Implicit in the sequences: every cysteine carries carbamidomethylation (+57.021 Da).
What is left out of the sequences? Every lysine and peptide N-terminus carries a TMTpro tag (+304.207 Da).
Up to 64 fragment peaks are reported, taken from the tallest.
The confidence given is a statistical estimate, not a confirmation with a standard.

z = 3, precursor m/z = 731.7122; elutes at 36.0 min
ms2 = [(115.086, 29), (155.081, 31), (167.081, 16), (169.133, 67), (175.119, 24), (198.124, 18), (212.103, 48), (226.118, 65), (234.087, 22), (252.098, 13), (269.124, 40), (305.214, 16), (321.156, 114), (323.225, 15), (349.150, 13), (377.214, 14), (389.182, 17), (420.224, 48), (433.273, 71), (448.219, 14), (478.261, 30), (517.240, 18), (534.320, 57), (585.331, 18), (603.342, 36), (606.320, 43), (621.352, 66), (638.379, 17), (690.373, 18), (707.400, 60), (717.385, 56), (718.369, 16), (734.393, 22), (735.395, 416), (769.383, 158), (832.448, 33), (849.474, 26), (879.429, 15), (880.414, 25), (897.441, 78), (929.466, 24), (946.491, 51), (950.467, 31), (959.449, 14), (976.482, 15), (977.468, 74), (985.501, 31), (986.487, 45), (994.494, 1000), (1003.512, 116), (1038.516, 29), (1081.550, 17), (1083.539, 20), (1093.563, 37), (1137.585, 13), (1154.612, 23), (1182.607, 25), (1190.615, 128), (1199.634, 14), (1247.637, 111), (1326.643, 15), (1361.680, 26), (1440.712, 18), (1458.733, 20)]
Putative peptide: QTSNPNGPVPQYQTTTR
Assignment confidence: 0.99
Modifications: only the fixed ones; Elemental formula: C87[13C]7H150N26[15N]2O32; Precursor mass error: +0.1 ppm; Matched intensity: 84%; Cleavages seen: 15 of 16; Protein's organism: Rattus norvegicus; Stretches of unproven order: none
Annotation: 155.081 = int GP, 175.119 = y1, 198.124 = int PQ-CO, 212.103 = int NP, 226.118 = int PQ, 269.124 = int PNG, 305.214 = tag ion, 377.214 = y3, 389.182 = int PQY, 433.273 = b1, 478.261 = y4, 517.240 = int PQYQ, 534.320 = b2, 603.342 = b3-H2O, 606.320 = y5, 621.352 = b3, 707.400 = a4, 717.385 = b4-H2O, 718.369 = b4-NH3, 735.395 = b4, 769.383 = y6, 832.448 = b5, 879.429 = y7-H2O, 880.414 = y7-NH3, 897.441 = y7, 929.466 = b6-NH3, 946.491 = b6, 976.482 = y8-H2O, 977.468 = y8-NH3, 985.501 = b7-H2O, 986.487 = b7-NH3, 994.494 = y8, 1003.512 = b7, 1083.539 = b8-NH3, 1093.563 = y9, 1182.607 = b9-NH3, 1190.615 = y10, 1199.634 = b9, 1247.637 = y11, 1361.680 = y12, 1440.712 = y13-H2O, 1458.733 = y13

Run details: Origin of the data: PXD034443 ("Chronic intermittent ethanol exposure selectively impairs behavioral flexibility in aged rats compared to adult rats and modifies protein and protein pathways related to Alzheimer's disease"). The sample material stems from Rattus norvegicus. Sample details: material: hippocampus; time: young adult (8 weeks old at start); tmt mix: ethanol gavage and water gavage rats; fraction: 19. Digestion of the proteins employed trypsin. The measurements were made on Q Exactive HF.